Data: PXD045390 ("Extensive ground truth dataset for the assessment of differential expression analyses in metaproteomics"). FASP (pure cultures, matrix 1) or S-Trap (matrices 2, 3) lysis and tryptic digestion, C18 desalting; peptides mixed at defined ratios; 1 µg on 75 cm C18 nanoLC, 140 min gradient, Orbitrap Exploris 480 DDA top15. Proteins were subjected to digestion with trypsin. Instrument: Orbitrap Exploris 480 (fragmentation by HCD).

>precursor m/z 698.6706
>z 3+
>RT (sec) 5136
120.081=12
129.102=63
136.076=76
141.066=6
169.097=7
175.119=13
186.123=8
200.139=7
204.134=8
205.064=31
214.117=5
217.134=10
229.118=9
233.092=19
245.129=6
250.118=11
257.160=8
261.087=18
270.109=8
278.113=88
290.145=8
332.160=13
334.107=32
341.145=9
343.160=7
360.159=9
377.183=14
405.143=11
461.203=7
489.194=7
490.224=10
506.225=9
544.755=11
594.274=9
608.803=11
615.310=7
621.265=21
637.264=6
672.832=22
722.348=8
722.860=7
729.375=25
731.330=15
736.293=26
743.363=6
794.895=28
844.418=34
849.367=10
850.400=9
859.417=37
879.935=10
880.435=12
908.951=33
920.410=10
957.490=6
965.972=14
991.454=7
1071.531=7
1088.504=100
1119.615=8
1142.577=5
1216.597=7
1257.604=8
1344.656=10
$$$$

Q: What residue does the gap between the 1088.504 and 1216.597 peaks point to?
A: Taking the difference yields 128.093, in agreement with lysine (K), residue mass 128.095.

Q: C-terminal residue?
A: Arginine, i.e. R.

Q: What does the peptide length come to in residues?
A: Residue count: 19.

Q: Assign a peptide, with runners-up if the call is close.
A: YNVEMIGAKPAAIDMAEDR
Match confidence: confident, 99%

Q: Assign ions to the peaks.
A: imm(Y) (136.076); int. PA (169.097); y1 (175.119); int. NV-CO (186.123); int. AK (200.139); int. NV (214.117); int. VE (229.118); int. MI (245.129); a2 (250.118); int. GAK (257.160); b2-NH3 (261.087); b2 (278.113); y2 (290.145); int. NVE (343.160); b3-NH3 (360.159); b3 (377.183); b4-NH3 (489.194); y4 (490.224); b4 (506.225); y10^2 (544.755); y11^2 (608.803); y5 (621.265); b5 (637.264); y13^2 (672.832); y14^2 (729.375); y6 (736.293); y15^2 (794.895); y16^2 (859.417); y17^2 (908.951); y8 (920.410); y18^2 (965.972); y9 (991.454); y10 (1088.504); y11 (1216.597); y13 (1344.656)
Apparently also in the isolation window: M[Oxidation]GEAPFSVDANLLHSSSEGK/3 at m/z 697.99, with y2 (204.134); b2 (205.064); b3 (334.107); b4 (405.143); y6 (594.274); y7 (731.330); y8 (844.418); y11 (1142.577); y12 (1257.604)